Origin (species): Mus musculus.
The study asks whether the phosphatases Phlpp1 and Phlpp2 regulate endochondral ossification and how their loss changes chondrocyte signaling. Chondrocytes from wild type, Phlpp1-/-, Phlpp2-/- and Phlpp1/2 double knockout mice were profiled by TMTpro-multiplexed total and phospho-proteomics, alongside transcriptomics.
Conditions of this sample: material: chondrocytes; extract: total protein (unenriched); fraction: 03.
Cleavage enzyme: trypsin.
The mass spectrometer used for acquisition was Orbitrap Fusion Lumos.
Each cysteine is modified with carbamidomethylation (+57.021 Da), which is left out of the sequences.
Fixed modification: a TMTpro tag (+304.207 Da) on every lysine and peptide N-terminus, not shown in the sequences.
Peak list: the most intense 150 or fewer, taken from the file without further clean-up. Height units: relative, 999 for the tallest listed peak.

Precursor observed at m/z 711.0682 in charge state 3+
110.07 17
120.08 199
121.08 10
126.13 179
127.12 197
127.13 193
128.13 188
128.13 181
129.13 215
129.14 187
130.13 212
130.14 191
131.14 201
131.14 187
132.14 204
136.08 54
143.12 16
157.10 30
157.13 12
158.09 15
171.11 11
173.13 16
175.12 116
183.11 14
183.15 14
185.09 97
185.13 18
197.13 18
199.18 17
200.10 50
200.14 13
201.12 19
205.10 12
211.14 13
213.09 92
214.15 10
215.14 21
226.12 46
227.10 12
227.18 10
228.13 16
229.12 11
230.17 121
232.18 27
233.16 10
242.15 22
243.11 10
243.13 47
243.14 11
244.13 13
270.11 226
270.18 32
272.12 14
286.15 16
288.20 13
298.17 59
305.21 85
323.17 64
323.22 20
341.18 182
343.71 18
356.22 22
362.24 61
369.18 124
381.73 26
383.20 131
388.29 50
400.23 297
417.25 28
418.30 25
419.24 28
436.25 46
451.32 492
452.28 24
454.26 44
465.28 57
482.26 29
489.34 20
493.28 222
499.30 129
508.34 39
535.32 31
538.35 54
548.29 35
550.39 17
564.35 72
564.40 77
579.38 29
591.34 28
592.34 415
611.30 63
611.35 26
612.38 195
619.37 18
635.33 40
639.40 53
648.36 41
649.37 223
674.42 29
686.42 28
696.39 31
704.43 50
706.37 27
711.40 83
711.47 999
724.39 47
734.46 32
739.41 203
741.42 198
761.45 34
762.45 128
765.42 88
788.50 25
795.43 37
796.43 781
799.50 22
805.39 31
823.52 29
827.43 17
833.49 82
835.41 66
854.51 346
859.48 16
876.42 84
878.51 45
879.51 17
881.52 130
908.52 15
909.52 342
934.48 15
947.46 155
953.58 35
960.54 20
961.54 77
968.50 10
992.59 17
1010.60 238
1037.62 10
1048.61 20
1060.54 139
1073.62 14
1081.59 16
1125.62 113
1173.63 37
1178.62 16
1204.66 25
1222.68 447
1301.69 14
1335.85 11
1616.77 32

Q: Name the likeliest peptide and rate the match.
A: GMVFGIPDGVLELVPQR (99%)

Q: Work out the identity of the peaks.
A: y1 at 175.12 | y3 at 400.23 | y4 at 499.30 | y5 at 612.38 | y6 at 741.42 | y7 at 854.51 | y8 at 953.58 | y9 at 1010.60 | y10 at 1125.62 | y11 at 1222.68 | b1 at 362.24 | b2 at 493.28 | b3 at 592.34 | b4 at 739.41 | b5 at 796.43 | b6 at 909.52 | b9 at 1178.62 | y1-NH3 at 158.09 | y2-NH3 at 286.15 | y3-NH3 at 383.20 | y7-NH3 2+ at 419.24 | y9-H2O at 992.59 | y11-H2O at 1204.66 | a2 at 465.28 | a3 at 564.35 | a6 at 881.52 | int GI-CO at 143.12 | int GV at 157.10 | int GI at 171.11 | int IP-CO at 183.15 | int PD-CO at 185.09 | int VP at 197.13 | int FG at 205.10 | int IP at 211.14 | int PD at 213.09 | int LE-CO at 215.14 | int PQ at 226.12 | int LE at 243.13 | int PDG at 270.11 | int DGV at 272.12 | int LEL at 356.22 | int PDGV at 369.18 | int VFGI at 417.25 | int PDGVL at 482.26 | int PDGVLE at 611.30 | immonium F at 120.08 | intact tag at 305.21 | reporter at 126.13 | reporter at 127.12 | reporter at 127.13 | reporter at 128.13 | reporter at 128.13 | reporter at 129.13 | reporter at 129.14 | reporter at 130.13 | reporter at 130.14 | reporter at 131.14 | reporter at 131.14 | reporter at 132.14 | immonium F 13C at 121.08
Further peaks fit a co-eluting peptide: MVGGIAQIIAAQEEMLR, 3+, precursor 712.06. Ions: y2 at 288.20 | b2 at 535.32 | y4 at 548.29 | b4 at 649.37 | b5 at 762.45 | y6 at 805.39 | b6 at 833.49 | y7 at 876.42 | y8 at 947.46 | b7 at 961.54 | y9 at 1060.54 | y10 at 1173.63 | y11 at 1301.69